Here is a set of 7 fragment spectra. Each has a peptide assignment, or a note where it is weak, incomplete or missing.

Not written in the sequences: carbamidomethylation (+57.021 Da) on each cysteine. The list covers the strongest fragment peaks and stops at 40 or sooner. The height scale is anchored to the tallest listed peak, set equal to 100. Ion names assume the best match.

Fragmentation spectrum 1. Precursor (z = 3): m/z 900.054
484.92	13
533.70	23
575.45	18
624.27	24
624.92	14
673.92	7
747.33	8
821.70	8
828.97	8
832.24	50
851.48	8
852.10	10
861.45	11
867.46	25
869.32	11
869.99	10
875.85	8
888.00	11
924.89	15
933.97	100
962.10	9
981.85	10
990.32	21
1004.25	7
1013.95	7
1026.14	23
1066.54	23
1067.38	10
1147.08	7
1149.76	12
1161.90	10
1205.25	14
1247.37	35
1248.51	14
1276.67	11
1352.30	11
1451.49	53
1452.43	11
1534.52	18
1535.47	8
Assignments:
1066.54 y10
533.70 y10^2+
1247.37 y11 +T(+79.97)
624.27 y11^2+
673.92 y12^2+ +V
747.33 y13^2+ +F
869.32 y15^2+ +DE
933.97 y16^2+ +E
990.32 y17^2+ +I
1026.14 y18^2+ +A
1147.08 y20^2+ +LE
832.24 b7
1205.25 b10 +EDE
1352.30 b11 +F
1451.49 b12 +V
1276.67 b22^2+
575.45 y11-H3PO4^2+
624.92 y12-H3PO4^2+
924.89 y16-H2O^2+
1534.52 b13-H3PO4
484.92 y10-H3PO4^2+ or y9^2+
867.46 precursor-H3PO4^3+
1067.38 y10 13C
1248.51 y11 13C
1452.43 b12 13C
1535.47 b13-H3PO4 13C
Ranked matches:
- FEELEAIEDEFVT(+79.97)PPSS(+79.97)PTSSVK - weak
- FEELEAIEDEFVT(+79.97)PPSSPTS(+79.97)SVK - very weak
- FEELEAIEDEFVT(+79.97)PPSSPTSS(+79.97)VK - very weak
- FEELEAIEDEFVT(+79.97)PPS(+79.97)SPTSSVK - very weak
Same sequence; the site is what is uncertain.
Precursor neutral mass: 2697.140 Da

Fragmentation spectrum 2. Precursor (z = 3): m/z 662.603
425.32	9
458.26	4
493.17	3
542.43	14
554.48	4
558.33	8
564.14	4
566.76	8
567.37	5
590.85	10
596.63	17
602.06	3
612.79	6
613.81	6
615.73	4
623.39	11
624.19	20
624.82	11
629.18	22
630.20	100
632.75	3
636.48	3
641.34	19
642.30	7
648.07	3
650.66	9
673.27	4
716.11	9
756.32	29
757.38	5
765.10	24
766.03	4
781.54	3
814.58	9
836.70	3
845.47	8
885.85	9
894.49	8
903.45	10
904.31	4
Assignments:
425.32 y3 +YSR
554.48 y4 +E
641.34 y5 +S
756.32 y6 +D
903.45 y7 +F
765.10 y12^2+
814.58 y13^2+ +V
894.49 y14^2+ +C
629.18 y15^3+ +P
458.26 b4
542.43 b9^2+
615.73 b10^2+ +F
781.54 b13^2+ +DSE
716.11 y12-H3PO4^2+
845.47 y14-H3PO4^2+
493.17 b9-H3PO4^2+
566.76 b10-H3PO4^2+
596.63 y14^3+ or y15-H3PO4^3+
624.19 b11-H3PO4^2+ or y5-NH3
630.20 precursor-H3PO4^3+
642.30 y5 13C
757.38 y6 13C
904.31 y7 13C
Ranked matches:
- TPCVSKS(+79.97)QDFDSEYSR - weak
- TPCVS(+79.97)KSQDFDSEYSR - weak
Same sequence; the site is what is uncertain.
Precursor neutral mass: 1984.787 Da

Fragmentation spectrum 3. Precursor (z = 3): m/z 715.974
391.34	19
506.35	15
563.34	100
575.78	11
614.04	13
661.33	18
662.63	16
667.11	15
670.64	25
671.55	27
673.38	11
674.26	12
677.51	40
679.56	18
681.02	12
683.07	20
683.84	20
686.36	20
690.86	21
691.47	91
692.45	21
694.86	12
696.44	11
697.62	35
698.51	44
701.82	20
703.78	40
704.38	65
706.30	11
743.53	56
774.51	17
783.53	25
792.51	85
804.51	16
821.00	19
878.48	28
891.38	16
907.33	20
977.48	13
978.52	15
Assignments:
391.34 y3 +SER
506.35 y4 +D
563.34 y5 +G
691.47 y6 +Q
804.51 y7 +I
891.38 y8 +S
978.52 y9 +S
704.38 y14^2+
907.33 b8
792.51 b15^2+
821.00 b16^2+ +G
878.48 b17^2+ +D
673.38 y6-H2O
679.56 b14-H3PO4^2+
743.53 b15-H3PO4^2+
783.53 b15-H2O^2+
692.45 y6 13C
Ranked matches:
- HITYGS(+79.97)PASSSSSIQGDSER - moderate
- HIT(+79.97)YGSPASSSSSIQGDSER - very weak
- HITY(+79.97)GSPASSSSSIQGDSER - very weak
Same sequence; the site is what is uncertain.
Precursor neutral mass: 2144.900 Da

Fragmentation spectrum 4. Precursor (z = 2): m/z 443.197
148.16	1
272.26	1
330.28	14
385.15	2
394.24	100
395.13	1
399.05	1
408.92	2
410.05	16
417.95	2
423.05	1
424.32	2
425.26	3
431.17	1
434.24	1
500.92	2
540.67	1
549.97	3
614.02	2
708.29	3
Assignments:
385.15 y3 +IPR
500.92 b4
394.24 precursor-H3PO4^2+
Ranked matches:
- FS(+79.97)GEIPR - very weak
- GS(+79.97)FELPR - very weak
Different peptides fit this precursor.
Precursor neutral mass: 884.379 Da

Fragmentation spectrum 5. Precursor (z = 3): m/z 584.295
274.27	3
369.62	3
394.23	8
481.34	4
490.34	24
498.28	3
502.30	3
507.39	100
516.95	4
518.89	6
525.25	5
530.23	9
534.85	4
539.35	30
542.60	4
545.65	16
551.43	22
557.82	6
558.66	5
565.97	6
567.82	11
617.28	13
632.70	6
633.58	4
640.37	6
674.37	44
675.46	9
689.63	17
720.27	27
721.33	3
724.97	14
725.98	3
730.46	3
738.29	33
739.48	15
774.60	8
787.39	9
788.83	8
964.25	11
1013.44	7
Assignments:
274.27 y2 +VR
502.30 y4 +DI
617.28 y5 +D
674.37 y6 +G
787.39 y7 +I
394.23 y7^2+
1013.44 y9 +PE
507.39 y9^2+
557.82 y10^2+ +T
738.29 b6
567.82 b10^2+
498.28 y9-H2O^2+
640.37 b6-H3PO4
720.27 b6-H2O
490.34 b9-H3PO4^2+
530.23 b9-H2O^2+
518.89 b10-H3PO4^2+
730.46 b13-H2O^2+
539.35 b9^2+ or b5-H3PO4
788.83 b14^2+ or y14-H2O^2+
675.46 y6 13C
Ranked matches:
- RSIS(+79.97)ITPEIGDDIVR - weak
- RS(+79.97)ISITPEIGDDIVR - weak
Same sequence; the site is what is uncertain.
Precursor neutral mass: 1749.863 Da

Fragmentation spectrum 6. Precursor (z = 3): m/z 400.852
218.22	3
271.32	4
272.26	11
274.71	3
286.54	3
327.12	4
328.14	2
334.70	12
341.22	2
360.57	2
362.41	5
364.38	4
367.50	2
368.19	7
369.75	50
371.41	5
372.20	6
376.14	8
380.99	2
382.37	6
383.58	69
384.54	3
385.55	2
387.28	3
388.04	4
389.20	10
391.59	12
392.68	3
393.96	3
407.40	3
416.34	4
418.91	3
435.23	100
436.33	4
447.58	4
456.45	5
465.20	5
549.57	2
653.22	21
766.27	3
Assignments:
272.26 y2 +PR
435.23 y3 +Y
274.71 y4^2+ +I
389.20 y6^2+ +ND
653.22 b5
327.12 b5^2+
766.27 b6 +I
383.58 b6^2+
334.70 b6-H3PO4^2+
416.34 b7-H3PO4^2+
436.33 y3 13C
Ranked matches:
- KQS(+79.97)NDIYPR - strong
Modified residues: phosphorylation on S3; Elemental formula: C48H78N15O19P; Theoretical neutral mass: 1199.5336 Da; Bonds covered: 4 of 8; Precursor neutral mass: 1199.534 Da

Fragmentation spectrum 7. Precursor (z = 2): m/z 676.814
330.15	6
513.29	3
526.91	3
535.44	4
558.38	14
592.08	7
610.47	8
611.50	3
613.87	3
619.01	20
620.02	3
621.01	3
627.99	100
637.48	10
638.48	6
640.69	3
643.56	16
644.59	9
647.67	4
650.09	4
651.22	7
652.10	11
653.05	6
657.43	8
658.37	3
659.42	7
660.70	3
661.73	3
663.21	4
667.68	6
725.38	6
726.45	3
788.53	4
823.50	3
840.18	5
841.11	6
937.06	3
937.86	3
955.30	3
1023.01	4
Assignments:
558.38 y5
725.38 y6 +S(+79.97)
840.18 y7 +D
955.30 y8 +D
513.29 b5
627.99 precursor-H3PO4^2+
726.45 y6 13C
Ranked matches:
- GLLNDDS(+79.97)PTGKR - strong
Modified residues: phosphorylation on S7; Elemental formula: C52H90N17O23P; Theoretical neutral mass: 1351.6133 Da; Bonds covered: 4 of 11; Precursor neutral mass: 1351.613 Da

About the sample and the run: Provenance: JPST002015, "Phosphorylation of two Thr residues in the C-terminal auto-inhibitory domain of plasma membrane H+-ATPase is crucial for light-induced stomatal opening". Sample: Arabidopsis thaliana. Peptides were produced with trypsin as the protease. The measurements were made on LTQ Orbitrap. Fragment masses are of low resolution, good to about 0.5 m/z.